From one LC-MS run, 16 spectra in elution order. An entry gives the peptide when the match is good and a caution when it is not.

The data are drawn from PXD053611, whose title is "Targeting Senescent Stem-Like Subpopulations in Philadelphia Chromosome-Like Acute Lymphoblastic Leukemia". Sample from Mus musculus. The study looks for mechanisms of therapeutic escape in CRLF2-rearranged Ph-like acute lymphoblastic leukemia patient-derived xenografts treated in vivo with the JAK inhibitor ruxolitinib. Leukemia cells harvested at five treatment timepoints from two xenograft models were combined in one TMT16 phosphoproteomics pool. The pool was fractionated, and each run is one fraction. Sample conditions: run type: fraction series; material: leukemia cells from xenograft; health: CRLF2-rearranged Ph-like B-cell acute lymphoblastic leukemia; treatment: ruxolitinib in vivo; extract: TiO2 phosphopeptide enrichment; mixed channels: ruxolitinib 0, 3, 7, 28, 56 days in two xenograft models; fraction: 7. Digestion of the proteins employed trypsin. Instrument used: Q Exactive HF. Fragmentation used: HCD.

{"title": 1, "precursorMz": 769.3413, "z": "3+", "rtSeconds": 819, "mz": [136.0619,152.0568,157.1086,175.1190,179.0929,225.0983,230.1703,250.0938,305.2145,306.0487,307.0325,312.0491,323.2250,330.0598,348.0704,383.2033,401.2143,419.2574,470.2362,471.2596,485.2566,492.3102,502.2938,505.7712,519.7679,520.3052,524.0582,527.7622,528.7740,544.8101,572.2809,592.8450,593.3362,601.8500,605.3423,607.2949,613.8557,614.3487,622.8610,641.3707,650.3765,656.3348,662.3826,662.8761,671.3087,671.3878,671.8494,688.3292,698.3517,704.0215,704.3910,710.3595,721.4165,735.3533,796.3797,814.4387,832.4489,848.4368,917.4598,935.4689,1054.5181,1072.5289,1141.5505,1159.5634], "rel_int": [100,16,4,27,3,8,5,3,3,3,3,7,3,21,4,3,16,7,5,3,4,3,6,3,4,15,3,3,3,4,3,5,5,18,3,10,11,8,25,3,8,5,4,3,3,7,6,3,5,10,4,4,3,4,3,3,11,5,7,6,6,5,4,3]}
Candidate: (tmtpro)-NTPSQHS(ph)HSIQHS(ph)PER
Confidence: confident
Could also be: none
Chemical formula: C83[13C]7H143N29[15N]2O36P2
Explained intensity: 29%
Assigned peaks:
y1-H2O 157.11
y1 175.12
intact tag 305.21
y3-H2O 383.20
y3 401.21
b1 419.26
y4-H3PO4 470.24
b6 2+ 485.26
a2 492.31
b2-H2O 502.29
b7-H3PO4 2+ 519.77
b2 520.31
y5-H3PO4 607.29
b4 704.39
y6-H3PO4 735.35
b5-H2O 814.44
b5 832.45
y7-H3PO4 848.44
y8-H3PO4 935.47
y9-H3PO4 1072.53

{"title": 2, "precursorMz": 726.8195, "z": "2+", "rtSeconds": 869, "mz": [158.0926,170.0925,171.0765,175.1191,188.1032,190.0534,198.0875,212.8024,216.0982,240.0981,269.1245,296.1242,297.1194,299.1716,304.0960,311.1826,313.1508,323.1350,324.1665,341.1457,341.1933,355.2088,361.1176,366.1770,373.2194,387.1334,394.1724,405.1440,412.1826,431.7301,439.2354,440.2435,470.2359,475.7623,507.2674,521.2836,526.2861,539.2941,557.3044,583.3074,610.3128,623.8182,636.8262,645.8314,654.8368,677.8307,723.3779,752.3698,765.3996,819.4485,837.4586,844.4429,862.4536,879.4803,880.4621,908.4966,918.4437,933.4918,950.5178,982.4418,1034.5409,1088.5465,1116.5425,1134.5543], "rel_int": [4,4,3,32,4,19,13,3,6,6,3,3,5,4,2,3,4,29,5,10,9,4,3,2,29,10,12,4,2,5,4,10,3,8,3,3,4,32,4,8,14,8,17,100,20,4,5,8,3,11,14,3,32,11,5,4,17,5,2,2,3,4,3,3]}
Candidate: (ac)-M(ox)NTAPSRPS(ph)PTR
Confidence: likely
Could also be: (ac)-M(ox)NTAPS(ph)RPSPTR [unlikely]
Assigned peaks under the best match:
y1-NH3 158.09
y1 175.12
b1 190.05
b2-CH4SO 240.10
b2 304.10
b3-CH4SO 341.15
int. PSR 341.19
y3-H2O 355.21
y3 373.22
b3-H2O 387.13
b3 405.14
b4-CH4SO 412.18
y8-H3PO4 2+ 440.24
y9-H3PO4 2+ 475.76
y10-H3PO4 2+ 526.29
y5-H3PO4 539.29
y11-H3PO4 2+ 583.31
prec-H3PO4 2+ 677.83
b7-CH4SO 752.37
y8-H3PO4 879.48
y9-H3PO4 950.52
b9-H3PO4 982.44

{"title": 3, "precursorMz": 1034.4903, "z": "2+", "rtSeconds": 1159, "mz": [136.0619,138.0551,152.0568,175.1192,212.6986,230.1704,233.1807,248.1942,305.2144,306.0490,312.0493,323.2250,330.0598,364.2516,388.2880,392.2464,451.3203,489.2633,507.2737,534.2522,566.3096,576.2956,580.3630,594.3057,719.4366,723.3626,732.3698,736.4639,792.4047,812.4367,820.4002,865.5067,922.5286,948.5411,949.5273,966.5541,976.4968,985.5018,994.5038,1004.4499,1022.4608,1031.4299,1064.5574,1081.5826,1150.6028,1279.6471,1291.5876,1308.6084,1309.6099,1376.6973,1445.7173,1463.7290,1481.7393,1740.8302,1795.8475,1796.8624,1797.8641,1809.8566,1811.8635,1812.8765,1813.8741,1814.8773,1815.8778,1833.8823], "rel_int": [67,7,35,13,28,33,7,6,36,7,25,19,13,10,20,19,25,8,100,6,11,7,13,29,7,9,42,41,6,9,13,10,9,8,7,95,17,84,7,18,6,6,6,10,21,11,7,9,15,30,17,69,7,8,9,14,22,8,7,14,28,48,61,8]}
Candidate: (tmtpro)-SDSPES(ph)DTEREK(tmtpro)
Confidence: confident
Could also be: none
Chemical formula: C69[13C]14H137N18[15N]4O36P
Explained intensity: 54%
Assigned peaks:
intact tag 305.21
a1 364.25
b1 392.25
y1 451.32
b2-H2O 489.26
b2 507.27
a3 566.31
b3-H2O 576.30
y2 580.36
b3 594.31
y3-NH3 719.44
y10-H3PO4 2+ 732.37
y3 736.46
a5 792.40
b5 820.40
y4 865.51
y5-H2O 948.54
y5-NH3 949.53
y5 966.55
prec-H3PO4 2+ 985.50
b7-H3PO4 1004.45
y6-NH3 1064.56
y6 1081.58
y7-H3PO4 1150.60
y8-H3PO4 1279.65
y9-H3PO4 1376.70
y10-H3PO4 1463.73

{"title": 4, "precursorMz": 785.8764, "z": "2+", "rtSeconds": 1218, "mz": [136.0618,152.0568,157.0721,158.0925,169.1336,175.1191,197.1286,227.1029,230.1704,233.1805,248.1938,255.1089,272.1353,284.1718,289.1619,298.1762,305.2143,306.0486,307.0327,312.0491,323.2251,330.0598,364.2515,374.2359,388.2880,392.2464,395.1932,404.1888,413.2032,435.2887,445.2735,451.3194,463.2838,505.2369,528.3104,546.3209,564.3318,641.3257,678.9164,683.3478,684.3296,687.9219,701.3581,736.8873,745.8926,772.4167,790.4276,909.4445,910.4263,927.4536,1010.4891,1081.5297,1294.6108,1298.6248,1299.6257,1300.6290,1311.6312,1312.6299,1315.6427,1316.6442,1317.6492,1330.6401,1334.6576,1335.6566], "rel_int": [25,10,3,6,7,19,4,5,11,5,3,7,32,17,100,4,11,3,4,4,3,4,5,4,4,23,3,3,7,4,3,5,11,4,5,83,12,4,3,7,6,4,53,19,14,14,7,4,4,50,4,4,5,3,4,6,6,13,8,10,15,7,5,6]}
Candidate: (tmtpro)-SAT(ph)PEPVTDNR
Confidence: confident
Could also be: none
Chemical formula: C56[13C]7H105N16[15N]2O26P
Explained intensity: 67%
Assigned peaks:
y1-NH3 158.09
int. PV-CO 169.13
y1 175.12
int. PV 197.13
int. PE 227.10
y2-NH3 272.14
y2 289.16
int. PVT 298.18
intact tag 305.21
a1 364.25
b1 392.25
y3 404.19
int. PVTD 413.20
a2 435.29
b2-H2O 445.27
b2 463.28
y4 505.24
b3-H3PO4 546.32
y6-H2O 683.35
y6-NH3 684.33
y6 701.36
prec-H3PO4 2+ 736.89
b5-H3PO4 772.42
y8-H2O 909.44
y8-NH3 910.43
y8 927.45
y9-H3PO4 1010.49
y10-H3PO4 1081.53

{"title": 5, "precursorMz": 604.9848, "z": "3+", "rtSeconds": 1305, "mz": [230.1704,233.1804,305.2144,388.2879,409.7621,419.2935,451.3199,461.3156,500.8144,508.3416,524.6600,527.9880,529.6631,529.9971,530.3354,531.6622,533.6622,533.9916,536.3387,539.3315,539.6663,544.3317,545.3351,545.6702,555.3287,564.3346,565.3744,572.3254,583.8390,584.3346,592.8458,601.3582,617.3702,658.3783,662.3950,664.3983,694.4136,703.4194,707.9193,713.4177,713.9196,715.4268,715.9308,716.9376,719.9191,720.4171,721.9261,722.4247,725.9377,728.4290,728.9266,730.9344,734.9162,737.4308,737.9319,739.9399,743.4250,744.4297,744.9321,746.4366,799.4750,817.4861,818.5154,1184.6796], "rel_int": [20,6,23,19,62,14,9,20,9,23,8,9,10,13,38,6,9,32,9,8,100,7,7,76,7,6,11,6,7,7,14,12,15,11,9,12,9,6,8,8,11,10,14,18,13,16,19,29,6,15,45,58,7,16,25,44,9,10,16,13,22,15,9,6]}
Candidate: (tmtpro)-RS(ph)SLS(ph)PGRGK(tmtpro)
Confidence: likely
Could also be: (tmtpro)-RSS(ph)LS(ph)PGRGK(tmtpro) [unlikely]
Assigned peaks under the best match:
intact tag 305.21
y5 2+ 409.76
y1 451.32
b1 461.32
y7-H3PO4 2+ 500.81
y2 508.34
b2-H3PO4 530.34
y8-H3PO4 2+ 544.33
prec-H3PO4 3+ 572.33
b3-H3PO4 617.37
y5 818.52

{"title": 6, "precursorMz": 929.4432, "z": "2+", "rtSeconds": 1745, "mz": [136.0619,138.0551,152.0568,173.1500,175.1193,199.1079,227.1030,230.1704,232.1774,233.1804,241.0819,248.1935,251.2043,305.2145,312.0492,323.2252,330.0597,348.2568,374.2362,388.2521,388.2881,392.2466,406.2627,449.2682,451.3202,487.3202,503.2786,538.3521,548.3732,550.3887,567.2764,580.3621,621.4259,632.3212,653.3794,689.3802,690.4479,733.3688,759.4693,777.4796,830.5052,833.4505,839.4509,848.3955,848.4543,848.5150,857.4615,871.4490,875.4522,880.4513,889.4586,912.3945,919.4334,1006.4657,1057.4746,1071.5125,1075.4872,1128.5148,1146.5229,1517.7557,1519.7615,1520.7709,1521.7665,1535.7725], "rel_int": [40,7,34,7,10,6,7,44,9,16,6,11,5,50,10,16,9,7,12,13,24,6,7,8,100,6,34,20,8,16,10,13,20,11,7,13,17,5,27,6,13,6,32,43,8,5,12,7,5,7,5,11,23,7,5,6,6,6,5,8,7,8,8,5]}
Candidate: (tmtpro)-M(ox)DETDASS(ph)AVK(tmtpro)
Confidence: probable
Could also be: (tmtpro)-M(ox)DETDAS(ph)SAVK(tmtpro) [unlikely]
Chemical formula: C61[13C]14H127N14[15N]4O31PS
Explained intensity: 40%
Assigned peaks under the best match:
intact tag 305.21
y1 451.32
b2-CH4SO 503.28
y2 550.39
b2 567.28
y3 621.43
b3-CH4SO 632.32
y4-H3PO4 690.45
b4-CH4SO 733.37
y5-H3PO4 777.48
b5-CH4SO 848.40
y6-H3PO4 848.52
y5 875.45
prec-H3PO4 2+ 880.45
b5 912.39
b6-CH4SO 919.43
b7-CH4SO 1006.47

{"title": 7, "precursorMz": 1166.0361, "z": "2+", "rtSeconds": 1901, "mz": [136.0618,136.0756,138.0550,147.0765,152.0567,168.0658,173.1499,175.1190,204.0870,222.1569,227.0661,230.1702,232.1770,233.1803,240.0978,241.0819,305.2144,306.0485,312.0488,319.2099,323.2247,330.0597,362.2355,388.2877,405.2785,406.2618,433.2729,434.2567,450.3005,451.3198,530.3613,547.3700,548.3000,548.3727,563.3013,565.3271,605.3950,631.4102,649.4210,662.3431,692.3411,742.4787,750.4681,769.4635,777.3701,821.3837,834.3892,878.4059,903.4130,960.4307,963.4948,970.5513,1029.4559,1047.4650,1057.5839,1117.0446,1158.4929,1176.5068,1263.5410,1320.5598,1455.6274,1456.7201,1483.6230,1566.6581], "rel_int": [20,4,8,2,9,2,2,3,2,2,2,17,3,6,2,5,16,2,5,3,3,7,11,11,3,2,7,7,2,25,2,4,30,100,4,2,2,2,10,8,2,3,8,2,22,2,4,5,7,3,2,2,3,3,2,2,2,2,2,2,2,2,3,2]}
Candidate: (tmtpro)-GADNDGS(ph)GSESGYTTPK(tmtpro)
Confidence: likely
Could also be: (tmtpro)-GADNDGSGS(ph)ESGYTTPK(tmtpro) [unlikely]
Assigned peaks under the best match:
Y immonium 136.08
intact tag 305.21
b1 362.24
a2 405.28
b2 433.27
y1 451.32
y2-H2O 530.36
b3 548.30
y2 548.37
y3-H2O 631.41
y3 649.42
b4 662.34
y4 750.47
b5 777.37
b6 834.39
b7-H3PO4 903.41
b8-H3PO4 960.43
y6 970.55
b9-H3PO4 1047.47
y7 1057.58
prec-H3PO4 2+ 1117.04
b10-H3PO4 1176.51
b11-H3PO4 1263.54
b12-H3PO4 1320.56
y12-H3PO4 1456.72
b13-H3PO4 1483.62

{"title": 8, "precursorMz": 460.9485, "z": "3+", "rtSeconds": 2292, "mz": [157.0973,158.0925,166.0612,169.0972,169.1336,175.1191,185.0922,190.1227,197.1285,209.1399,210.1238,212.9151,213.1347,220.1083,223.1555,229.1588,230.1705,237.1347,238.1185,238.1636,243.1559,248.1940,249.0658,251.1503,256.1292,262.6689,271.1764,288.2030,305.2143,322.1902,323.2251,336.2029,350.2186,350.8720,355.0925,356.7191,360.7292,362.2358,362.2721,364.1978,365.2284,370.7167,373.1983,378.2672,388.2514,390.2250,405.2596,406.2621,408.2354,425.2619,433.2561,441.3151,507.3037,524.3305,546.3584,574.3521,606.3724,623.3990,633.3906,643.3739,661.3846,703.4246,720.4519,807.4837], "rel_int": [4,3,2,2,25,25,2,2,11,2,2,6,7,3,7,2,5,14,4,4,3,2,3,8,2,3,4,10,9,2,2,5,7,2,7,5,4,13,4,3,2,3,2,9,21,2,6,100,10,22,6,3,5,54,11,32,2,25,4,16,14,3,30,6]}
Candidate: (tmtpro)-TPASPVVHIR
Confidence: confident
Could also be: none
Chemical formula: C56[13C]7H106N16[15N]2O16
Explained intensity: 82%
Assigned peaks:
int. SP-CO 157.10
y1-NH3 158.09
int. PA 169.10
int. PV-CO 169.13
y1 175.12
int. SP 185.09
int. PV 197.13
int. VH-CO 209.14
y3 2+ 213.13
int. HI-CO 223.16
int. VH 237.13
int. PAS-H2O 238.12
int. HI 251.15
int. PAS 256.13
y4 2+ 262.67
y2-NH3 271.18
y2 288.20
intact tag 305.21
int. VVH 336.20
int. VHI 350.22
y6 2+ 360.73
a1 378.27
b1 406.26
y3-NH3 408.24
y3 425.26
int. PVVH 433.26
y4-NH3 507.30
y4 524.33
a3 546.36
b3 574.35
y5-NH3 606.37
y5 623.40
a4 633.39
b4-H2O 643.37
b4 661.38
y6-NH3 703.42
y6 720.45
y7 807.48

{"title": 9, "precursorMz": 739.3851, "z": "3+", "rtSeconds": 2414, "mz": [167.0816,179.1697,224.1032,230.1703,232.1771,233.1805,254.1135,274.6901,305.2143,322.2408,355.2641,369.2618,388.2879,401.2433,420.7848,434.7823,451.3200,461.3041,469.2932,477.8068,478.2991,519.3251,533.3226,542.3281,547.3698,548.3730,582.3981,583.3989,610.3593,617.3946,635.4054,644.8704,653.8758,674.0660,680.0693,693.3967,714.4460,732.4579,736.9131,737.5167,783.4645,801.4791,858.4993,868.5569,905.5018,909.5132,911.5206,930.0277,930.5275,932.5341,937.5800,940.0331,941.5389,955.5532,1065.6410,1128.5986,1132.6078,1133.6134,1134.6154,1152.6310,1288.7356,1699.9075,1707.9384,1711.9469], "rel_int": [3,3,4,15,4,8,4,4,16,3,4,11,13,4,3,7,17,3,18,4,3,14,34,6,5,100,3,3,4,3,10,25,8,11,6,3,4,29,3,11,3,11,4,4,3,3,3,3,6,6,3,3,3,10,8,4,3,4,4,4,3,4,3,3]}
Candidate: (tmtpro)-K(tmtpro)MS(ph)QPGS(ph)PSPK(tmtpro)
Confidence: probable
Could also be: none
Chemical formula: C72[13C]21H159N17[15N]6O31P2S
Explained intensity: 59%
Assigned peaks:
y2 2+ 274.69
intact tag 305.21
b1 2+ 369.26
y5-H3PO4 2+ 401.24
b2 2+ 434.78
y1 451.32
b3-H3PO4 2+ 469.29
b4-H3PO4 2+ 533.32
y2 548.37
b6-H3PO4 2+ 610.36
y3-H2O 617.39
y3 635.41
y4-H2O 714.45
y4 732.46
b1 737.52
y5-H3PO4 801.48
y6-H3PO4 858.50
b2 868.56
b3-H3PO4 937.58
y7-H3PO4 955.55
b4-H3PO4 1065.64

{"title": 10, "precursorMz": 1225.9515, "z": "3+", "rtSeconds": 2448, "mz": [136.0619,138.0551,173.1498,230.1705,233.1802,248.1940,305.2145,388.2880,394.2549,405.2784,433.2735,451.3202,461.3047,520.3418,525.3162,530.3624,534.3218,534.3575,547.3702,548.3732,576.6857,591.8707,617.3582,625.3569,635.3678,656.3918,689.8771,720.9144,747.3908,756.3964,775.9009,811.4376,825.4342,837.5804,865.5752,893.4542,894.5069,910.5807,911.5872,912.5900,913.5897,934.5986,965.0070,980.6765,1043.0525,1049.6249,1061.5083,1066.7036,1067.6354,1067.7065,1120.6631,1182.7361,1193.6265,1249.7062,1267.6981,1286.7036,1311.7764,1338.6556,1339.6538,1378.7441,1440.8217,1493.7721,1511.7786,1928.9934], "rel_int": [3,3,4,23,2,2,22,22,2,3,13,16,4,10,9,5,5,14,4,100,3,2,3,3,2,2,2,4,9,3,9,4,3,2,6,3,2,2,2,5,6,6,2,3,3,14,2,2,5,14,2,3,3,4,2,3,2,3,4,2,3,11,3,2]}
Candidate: (tmtpro)-QK(tmtpro)S(ph)DAEEDGVTGSQDEEDSK(tmtpro)PK(tmtpro)
Confidence: confident
Could also be: none
Chemical formula: C126[13C]28H252N31[15N]8O60P
Explained intensity: 70%
Assigned peaks:
intact tag 305.21
a1 405.28
b1 433.27
y1 451.32
int. SK(tmtpro) 520.34
b4-H3PO4 2+ 525.32
y2-H2O 530.36
y4 2+ 534.36
y2 548.37
y5 2+ 591.87
int. DSK(tmtpro)-H2O 617.36
b6-H3PO4 2+ 625.36
int. DSK(tmtpro) 635.37
y6 2+ 656.39
b7-H3PO4 2+ 689.88
y7 2+ 720.91
b8-H3PO4 2+ 747.39
b9-H3PO4 2+ 775.90
b10-H3PO4 2+ 825.43
a2 837.58
b2 865.58
b3-H3PO4 934.60
y12 2+ 965.01
y3 980.68
y14 2+ 1043.05
b4-H3PO4 1049.62
y4 1067.71
b5-H3PO4 1120.66
y5 1182.74
b6-H3PO4 1249.71
y6 1311.78
b7-H3PO4 1378.74
y7 1440.82
b8-H3PO4 1493.77
y12 1928.99

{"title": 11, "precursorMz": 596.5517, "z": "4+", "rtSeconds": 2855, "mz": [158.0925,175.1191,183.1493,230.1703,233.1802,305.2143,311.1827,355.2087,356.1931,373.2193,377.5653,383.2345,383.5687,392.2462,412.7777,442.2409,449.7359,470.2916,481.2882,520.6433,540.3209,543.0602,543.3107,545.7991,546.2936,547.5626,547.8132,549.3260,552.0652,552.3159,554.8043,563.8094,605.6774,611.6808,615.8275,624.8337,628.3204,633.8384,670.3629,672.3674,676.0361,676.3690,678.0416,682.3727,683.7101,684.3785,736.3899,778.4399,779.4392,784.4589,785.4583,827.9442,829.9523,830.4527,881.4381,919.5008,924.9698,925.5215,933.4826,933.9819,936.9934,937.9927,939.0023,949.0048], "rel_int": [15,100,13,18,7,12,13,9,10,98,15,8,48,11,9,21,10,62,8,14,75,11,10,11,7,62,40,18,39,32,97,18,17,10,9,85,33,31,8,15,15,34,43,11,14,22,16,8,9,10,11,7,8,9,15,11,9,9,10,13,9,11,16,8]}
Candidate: (tmtpro)-SK(tmtpro)DAS(ph)PINRWS(ph)PTR
Confidence: confident
Could also be: none
Chemical formula: C85[13C]14H163N25[15N]4O34P2
Explained intensity: 39%
Assigned peaks:
y1-NH3 158.09
y1 175.12
intact tag 305.21
y3-H2O 355.21
y3-NH3 356.19
y3 373.22
b1 392.25
b2 2+ 412.78
y4-H3PO4 442.24
y7-H3PO4 2+ 449.74
b3 2+ 470.29
int. PINR 481.29
b5-H3PO4 2+ 540.32
y9-H3PO4 2+ 554.80
y5-H3PO4 628.32

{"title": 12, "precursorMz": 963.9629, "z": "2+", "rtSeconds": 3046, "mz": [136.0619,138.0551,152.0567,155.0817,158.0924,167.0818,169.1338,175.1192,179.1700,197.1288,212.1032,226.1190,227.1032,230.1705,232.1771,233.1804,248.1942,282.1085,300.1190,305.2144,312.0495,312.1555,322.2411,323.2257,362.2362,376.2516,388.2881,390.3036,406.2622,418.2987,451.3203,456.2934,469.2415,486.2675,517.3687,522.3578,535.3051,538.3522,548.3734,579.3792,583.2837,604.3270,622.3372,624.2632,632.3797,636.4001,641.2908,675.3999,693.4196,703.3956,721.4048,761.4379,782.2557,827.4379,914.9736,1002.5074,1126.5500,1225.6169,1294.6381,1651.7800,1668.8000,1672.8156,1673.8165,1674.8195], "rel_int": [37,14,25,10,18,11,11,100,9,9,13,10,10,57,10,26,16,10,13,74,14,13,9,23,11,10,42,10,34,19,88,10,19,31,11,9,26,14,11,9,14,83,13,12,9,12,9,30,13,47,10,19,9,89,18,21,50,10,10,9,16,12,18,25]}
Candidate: (tmtpro)-TES(ph)VPSDINNPVDR
Confidence: probable
Could also be: none
Chemical formula: C71[13C]7H129N20[15N]2O32P
Explained intensity: 47%
Assigned peaks:
y1-NH3 158.09
y1 175.12
int. PSD-H2O 282.11
int. PSD 300.12
intact tag 305.21
int. PVD 312.16
b1 406.26
y4-NH3 469.24
y4 486.27
b2 535.31
y5-NH3 583.28
b3-H3PO4 604.33
int. PSDINN 641.29
b4-H3PO4 703.40
y7 827.44
prec-H3PO4 2+ 914.97
b7-H3PO4 1002.51
y10 1126.55
y11 1225.62
y12-H3PO4 1294.64

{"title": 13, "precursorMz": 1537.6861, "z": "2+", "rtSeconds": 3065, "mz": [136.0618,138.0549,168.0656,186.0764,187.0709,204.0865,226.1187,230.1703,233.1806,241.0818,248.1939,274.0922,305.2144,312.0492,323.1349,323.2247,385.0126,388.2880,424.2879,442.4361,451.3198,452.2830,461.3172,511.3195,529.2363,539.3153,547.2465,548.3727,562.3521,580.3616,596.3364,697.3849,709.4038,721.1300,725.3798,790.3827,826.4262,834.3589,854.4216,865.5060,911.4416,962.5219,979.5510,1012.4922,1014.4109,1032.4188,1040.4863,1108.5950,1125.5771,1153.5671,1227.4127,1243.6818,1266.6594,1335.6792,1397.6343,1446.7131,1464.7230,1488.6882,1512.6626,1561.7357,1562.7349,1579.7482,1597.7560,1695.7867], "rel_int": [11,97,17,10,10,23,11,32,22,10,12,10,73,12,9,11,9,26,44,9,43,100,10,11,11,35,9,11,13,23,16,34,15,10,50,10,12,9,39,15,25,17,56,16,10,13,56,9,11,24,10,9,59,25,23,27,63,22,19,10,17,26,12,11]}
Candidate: (tmtpro)-FSGEEGEIEDDES(ph)GTENREEK(tmtpro)
Confidence: probable
Could also be: none
Chemical formula: C111[13C]14H195N28[15N]4O55P
Explained intensity: 67%
Assigned peaks:
int. GE 187.07
intact tag 305.21
a1 424.29
y1 451.32
b1 452.28
a2 511.32
int. ENRE 529.24
b2 539.32
y2-H2O 562.35
y2 580.36
b3 596.34
a4 697.38
y3 709.40
b4 725.38
y11-H3PO4 2+ 790.38
a5 826.43
b5 854.42
y4 865.51
b6 911.44
y5-NH3 962.52
y5 979.55
a7 1012.49
b7 1040.49
y6 1108.60
a8 1125.58
b8 1153.57
y8 1266.66
y9-H3PO4 1335.68
b10 1397.63
y10-H3PO4 1464.72
prec-H3PO4 2+ 1488.69
b11 1512.66
y11-H3PO4 1579.75

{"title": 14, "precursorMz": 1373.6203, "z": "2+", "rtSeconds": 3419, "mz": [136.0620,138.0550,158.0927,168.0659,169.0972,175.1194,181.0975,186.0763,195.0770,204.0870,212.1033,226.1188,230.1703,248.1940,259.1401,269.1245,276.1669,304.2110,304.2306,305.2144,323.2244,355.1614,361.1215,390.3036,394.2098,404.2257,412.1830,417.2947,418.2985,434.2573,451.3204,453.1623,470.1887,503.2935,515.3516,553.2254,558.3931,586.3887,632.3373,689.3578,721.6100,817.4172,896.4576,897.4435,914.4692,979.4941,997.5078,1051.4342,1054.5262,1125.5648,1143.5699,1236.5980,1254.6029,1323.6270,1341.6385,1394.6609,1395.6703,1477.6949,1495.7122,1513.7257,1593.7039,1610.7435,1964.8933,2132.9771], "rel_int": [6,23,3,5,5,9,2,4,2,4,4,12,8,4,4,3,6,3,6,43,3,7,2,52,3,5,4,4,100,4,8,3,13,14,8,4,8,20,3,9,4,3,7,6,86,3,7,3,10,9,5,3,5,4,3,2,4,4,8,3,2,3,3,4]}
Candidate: (tmtpro)-LPAPQEDT(ph)ASEAGT(ph)PQGEVQTR
Confidence: probable
Could also be: none
Chemical formula: C102[13C]7H179N29[15N]2O47P2
Explained intensity: 75%
Assigned peaks:
y1-NH3 158.09
int. PA 169.10
y1 175.12
int. PQ 226.12
y2-NH3 259.14
y2 276.17
intact tag 305.21
int. PQE 355.16
a1 390.30
int. PAPQ 394.21
y3 404.23
int. PQGE 412.18
b1 418.30
int. PQED 470.19
y4 503.29
b2 515.35
a3 558.39
b3 586.39
y5 632.34
y6 689.36
y7 817.42
y8-H2O 896.46
y8-NH3 897.44
y8 914.47
y9-H3PO4 997.51
y10-H3PO4 1054.53
y11-H3PO4 1125.56
y12-H3PO4 1254.60
y13-H3PO4 1341.64
b10 1394.66
y15-H3PO4 1593.70

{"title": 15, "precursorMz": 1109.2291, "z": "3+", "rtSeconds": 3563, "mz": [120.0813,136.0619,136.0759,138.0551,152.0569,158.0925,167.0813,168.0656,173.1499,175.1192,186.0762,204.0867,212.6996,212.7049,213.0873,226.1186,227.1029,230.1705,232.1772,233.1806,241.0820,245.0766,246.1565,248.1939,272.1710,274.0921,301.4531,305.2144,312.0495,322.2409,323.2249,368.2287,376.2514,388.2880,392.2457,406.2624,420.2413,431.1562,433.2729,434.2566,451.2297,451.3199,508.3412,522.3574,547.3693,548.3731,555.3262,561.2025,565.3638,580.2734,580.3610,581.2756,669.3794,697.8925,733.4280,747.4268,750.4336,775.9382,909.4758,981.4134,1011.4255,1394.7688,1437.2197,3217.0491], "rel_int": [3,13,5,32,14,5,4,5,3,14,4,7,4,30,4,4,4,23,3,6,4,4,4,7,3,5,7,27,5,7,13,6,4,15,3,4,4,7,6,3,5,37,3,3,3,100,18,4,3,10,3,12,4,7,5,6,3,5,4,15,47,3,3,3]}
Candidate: (tmtpro)-QK(tmtpro)EDVEGVGTSDGEGAAGLS(ph)SDPK(tmtpro)
Confidence: possible
Could also be: (tmtpro)-QK(tmtpro)EDVEGVGTS(ph)DGEGAAGLSSDPK(tmtpro) [unlikely]; (tmtpro)-QK(tmtpro)EDVEGVGT(ph)SDGEGAAGLSSDPK(tmtpro) [unlikely]
Assigned peaks under the best match:
intact tag 305.21
b1 433.27
y1 451.32
y2 548.37
b4 2+ 555.33
b6 2+ 669.38
b7 2+ 697.89
b8 2+ 747.43
y4 750.43
b9 2+ 775.94
b7 1394.77

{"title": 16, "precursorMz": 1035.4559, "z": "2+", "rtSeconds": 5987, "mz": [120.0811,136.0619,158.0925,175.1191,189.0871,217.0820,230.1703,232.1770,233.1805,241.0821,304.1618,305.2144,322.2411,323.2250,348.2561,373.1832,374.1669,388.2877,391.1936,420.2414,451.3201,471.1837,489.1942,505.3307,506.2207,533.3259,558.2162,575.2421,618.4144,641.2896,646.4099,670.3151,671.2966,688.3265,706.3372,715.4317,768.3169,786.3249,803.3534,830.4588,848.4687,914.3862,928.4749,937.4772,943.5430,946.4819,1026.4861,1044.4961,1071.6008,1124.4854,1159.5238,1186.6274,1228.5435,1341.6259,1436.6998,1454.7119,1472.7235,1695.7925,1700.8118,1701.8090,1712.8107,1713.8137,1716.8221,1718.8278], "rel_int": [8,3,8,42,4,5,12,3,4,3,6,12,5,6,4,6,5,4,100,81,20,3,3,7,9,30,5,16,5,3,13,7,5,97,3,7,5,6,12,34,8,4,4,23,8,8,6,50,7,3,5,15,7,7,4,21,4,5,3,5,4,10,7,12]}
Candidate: (tmtpro)-DLLS(ph)DLQDIS(ph)DSER
Confidence: confident
Could also be: none
Chemical formula: C73[13C]7H135N19[15N]2O38P2
Explained intensity: 70%
Assigned peaks:
y1-NH3 158.09
y1 175.12
int. SE-CO 189.09
int. SE 217.08
y2 304.16
intact tag 305.21
y3-H2O 373.18
y3-NH3 374.17
y3 391.19
b1 420.24
y4-NH3 489.19
a2 505.33
y4 506.22
b2 533.33
y5-H3PO4 575.24
a3 618.41
b3 646.41
y6-H3PO4 688.33
b4-H3PO4 715.43
y7-H3PO4 803.35
b5-H3PO4 830.46
b6-H3PO4 943.54
y9-H3PO4 1044.50
b7-H3PO4 1071.60
y10-H3PO4 1159.52
b8-H3PO4 1186.63